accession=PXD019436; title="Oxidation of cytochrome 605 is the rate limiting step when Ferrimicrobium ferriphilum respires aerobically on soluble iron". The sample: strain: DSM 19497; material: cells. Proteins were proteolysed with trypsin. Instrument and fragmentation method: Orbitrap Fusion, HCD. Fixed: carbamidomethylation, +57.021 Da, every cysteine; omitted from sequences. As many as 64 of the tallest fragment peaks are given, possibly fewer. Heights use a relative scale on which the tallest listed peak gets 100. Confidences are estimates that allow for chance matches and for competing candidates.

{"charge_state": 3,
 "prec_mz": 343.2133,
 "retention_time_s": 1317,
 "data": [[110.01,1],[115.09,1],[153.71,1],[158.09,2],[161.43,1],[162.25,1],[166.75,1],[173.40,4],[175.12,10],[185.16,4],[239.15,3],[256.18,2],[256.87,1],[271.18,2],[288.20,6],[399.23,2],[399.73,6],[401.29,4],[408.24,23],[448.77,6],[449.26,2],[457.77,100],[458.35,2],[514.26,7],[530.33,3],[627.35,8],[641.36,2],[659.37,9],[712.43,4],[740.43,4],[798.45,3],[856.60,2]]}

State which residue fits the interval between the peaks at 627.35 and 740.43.
The step is 113.08; leucine or isoleucine (L/I) has residue mass 113.08 and matches it.

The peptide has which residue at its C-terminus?
Arginine (R)

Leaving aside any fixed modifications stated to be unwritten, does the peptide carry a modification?
None.

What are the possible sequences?
IVREEILR
Assignment confidence: firm, 99%

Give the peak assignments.
y_1-NH3 at 158.09; y_1 at 175.12; a_2 at 185.16; internal VR at 256.18; y_2-NH3 at 271.18; y_2 at 288.20; y_6-H2O++ at 399.23; y_6-NH3++ at 399.73; y_3 at 401.29; y_6++ at 408.24; y_7-H2O++ at 448.77; y_7-NH3++ at 449.26; y_7++ at 457.77; internal VREE at 514.26; y_4 at 530.33; b_5 at 627.35; y_5-H2O at 641.36; y_5 at 659.37; a_6 at 712.43; b_6 at 740.43; y_6-NH3 at 798.45

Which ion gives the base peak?
m/z 457.77 = y_7++; the last 7 residues (VREEILR), charge 2+.